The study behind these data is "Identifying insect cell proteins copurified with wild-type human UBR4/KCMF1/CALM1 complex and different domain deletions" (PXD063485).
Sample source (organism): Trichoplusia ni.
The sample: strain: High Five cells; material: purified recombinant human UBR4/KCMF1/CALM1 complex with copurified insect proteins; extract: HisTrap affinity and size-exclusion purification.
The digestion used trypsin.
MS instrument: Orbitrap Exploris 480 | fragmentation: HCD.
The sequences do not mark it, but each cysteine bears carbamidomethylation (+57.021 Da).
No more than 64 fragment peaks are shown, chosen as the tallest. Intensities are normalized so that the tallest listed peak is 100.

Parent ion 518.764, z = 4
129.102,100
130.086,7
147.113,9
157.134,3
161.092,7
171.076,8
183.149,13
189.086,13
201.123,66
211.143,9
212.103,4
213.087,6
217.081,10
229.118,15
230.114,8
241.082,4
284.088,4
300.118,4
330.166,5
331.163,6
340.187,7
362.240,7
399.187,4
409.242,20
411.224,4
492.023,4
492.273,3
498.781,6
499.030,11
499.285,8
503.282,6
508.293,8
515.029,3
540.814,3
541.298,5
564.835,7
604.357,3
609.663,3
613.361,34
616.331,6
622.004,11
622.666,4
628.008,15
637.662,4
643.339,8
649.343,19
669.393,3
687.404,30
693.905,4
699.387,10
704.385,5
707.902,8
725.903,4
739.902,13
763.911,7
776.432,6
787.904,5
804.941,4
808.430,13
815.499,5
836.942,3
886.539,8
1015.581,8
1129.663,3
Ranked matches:
  DITSEEGDPLEAKPLDSKK | secure
Cleavages seen: 12 of 18; Species: Trichoplusia ni; Neutral mass: 2071.027 Da; Order not fixed by the main ion series: D1-I2, S4-E5, G7-D8, P14-D16, S17-K18
Fragment matches:
129.102,100 <y1-H2O>
130.086,7 <y1-NH3>
147.113,9 <y1>
157.134,3 <unassigned>
161.092,7 <int(TS-CO)>
171.076,8 <int(TS-H2O)>
183.149,13 <int(PL-CO)>
189.086,13 <int(TS)>
201.123,66 <a2>
211.143,9 <int(PL)>
212.103,4 <unassigned>
213.087,6 <int(DP)>
217.081,10 <int(SE)>
229.118,15 <b2>
230.114,8 <unassigned>
241.082,4 <unassigned>
284.088,4 <unassigned>
300.118,4 <unassigned>
330.166,5 <b3>
331.163,6 <int(DSK)>
340.187,7 <int(PLE)>
362.240,7 <y3>
399.187,4 <b4-H2O>
409.242,20 <y11³⁺>
411.224,4 <int(PLEA)>
492.023,4 <unassigned>
492.273,3 <unassigned>
498.781,6 <unassigned>
499.030,11 <unassigned>
499.285,8 <y9-H2O²⁺>
503.282,6 <unassigned>
508.293,8 <y9²⁺>
515.029,3 <unassigned>
540.814,3 <unassigned>
541.298,5 <int(PLDSK)>
564.835,7 <y10²⁺>
604.357,3 <y11-H2O²⁺>
609.663,3 <unassigned>
613.361,34 <y11²⁺>
616.331,6 <unassigned>
622.004,11 <unassigned>
622.666,4 <unassigned>
628.008,15 <unassigned>
637.662,4 <unassigned>
643.339,8 <unassigned>
649.343,19 <unassigned>
669.393,3 <y6-H2O>
687.404,30 <y6>
693.905,4 <unassigned>
699.387,10 <y13²⁺>
704.385,5 <unassigned>
707.902,8 <unassigned>
725.903,4 <unassigned>
739.902,13 <unassigned>
763.911,7 <y14²⁺>
776.432,6 <unassigned>
787.904,5 <unassigned>
804.941,4 <unassigned>
808.430,13 <unassigned>
815.499,5 <y7>
836.942,3 <unassigned>
886.539,8 <y8>
1015.581,8 <y9>
1129.663,3 <unassigned>